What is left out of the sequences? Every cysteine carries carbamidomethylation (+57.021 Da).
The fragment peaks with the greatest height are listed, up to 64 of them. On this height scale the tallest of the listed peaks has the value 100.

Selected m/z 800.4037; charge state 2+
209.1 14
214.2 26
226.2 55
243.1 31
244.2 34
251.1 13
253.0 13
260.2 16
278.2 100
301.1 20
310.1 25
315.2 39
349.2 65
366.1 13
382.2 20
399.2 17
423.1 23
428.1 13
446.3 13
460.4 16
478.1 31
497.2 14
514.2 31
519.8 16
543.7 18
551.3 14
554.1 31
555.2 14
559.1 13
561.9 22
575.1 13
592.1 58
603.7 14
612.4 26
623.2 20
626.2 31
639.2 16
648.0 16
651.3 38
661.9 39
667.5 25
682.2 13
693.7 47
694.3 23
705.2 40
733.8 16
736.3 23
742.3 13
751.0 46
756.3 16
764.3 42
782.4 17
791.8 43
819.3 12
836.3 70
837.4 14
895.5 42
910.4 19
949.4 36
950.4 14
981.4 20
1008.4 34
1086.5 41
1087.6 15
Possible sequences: {"VNKGDHLMINEAMK": "99%"}
Calculated monoisotopic mass: 1598.7909 Da
Mass error: +1.2 ppm
Matched intensity: 56%
Bonds covered: 11 of 13
Species: Bacillus subtilis
What each peak is:
260.2: y2-18
278.2: y2
349.2: y3
399.2: b4
478.1: y4
497.2: b5-17
514.2: b5
543.7: y9^2
561.9: b10^2
592.1: y5
623.2: a6
626.2: b11^2
651.3: b6
661.9: b12^2
693.7: y12^2
705.2: y6
736.3: a7
751.0: y13^2
764.3: b7
836.3: y7
837.4: y7 iso1
895.5: b8
949.4: y8
950.4: y8 iso1
1008.4: b9
1086.5: y9
1087.6: y9 iso1

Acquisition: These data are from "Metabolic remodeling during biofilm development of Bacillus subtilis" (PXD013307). The sample was sourced from Bacillus subtilis subsp. subtilis NCIB 3610 = ATCC 6051 = DSM 10. Recorded for this sample: strain: NCIB 3610; material: pellicle biofilm cells; time: 28 h. Enzymatic digestion was performed using trypsin. Precursor fragmentation: HCD. Expect fragment mass errors of up to 0.5 m/z.